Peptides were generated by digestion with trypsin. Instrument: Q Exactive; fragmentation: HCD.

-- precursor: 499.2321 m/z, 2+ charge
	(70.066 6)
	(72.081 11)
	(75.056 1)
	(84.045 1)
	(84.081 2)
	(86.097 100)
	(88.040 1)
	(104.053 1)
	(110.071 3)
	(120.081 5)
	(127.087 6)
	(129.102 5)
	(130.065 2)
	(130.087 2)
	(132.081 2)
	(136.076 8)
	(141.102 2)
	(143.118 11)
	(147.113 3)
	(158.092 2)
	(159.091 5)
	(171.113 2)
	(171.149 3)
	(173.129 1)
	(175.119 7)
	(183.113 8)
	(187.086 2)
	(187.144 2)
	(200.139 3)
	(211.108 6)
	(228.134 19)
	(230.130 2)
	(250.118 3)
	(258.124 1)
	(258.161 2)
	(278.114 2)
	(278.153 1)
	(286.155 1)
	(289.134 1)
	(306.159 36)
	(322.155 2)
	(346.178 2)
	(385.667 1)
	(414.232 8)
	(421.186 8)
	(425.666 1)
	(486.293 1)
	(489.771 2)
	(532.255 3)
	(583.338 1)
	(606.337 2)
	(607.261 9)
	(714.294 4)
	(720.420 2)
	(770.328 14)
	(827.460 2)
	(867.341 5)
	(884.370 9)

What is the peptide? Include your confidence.
INYWDMR
Match confidence: 99%
Also possible: none found

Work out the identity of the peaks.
{"imm L/I": 86.097, "imm D": 88.040, "imm M": 104.053, "imm Y": 136.076, "y1-NH3": 158.092, "imm W": 159.091, "y1": 175.119, "a2": 200.139, "b2-NH3": 211.108, "b2": 228.134, "int NY-CO": 250.118, "int NY": 278.114, "y2-NH3": 289.134, "y2": 306.159, "y5 2+": 385.667, "y3": 421.186, "y4": 607.261, "y5": 770.328, "y6-NH3": 867.341, "y6": 884.370}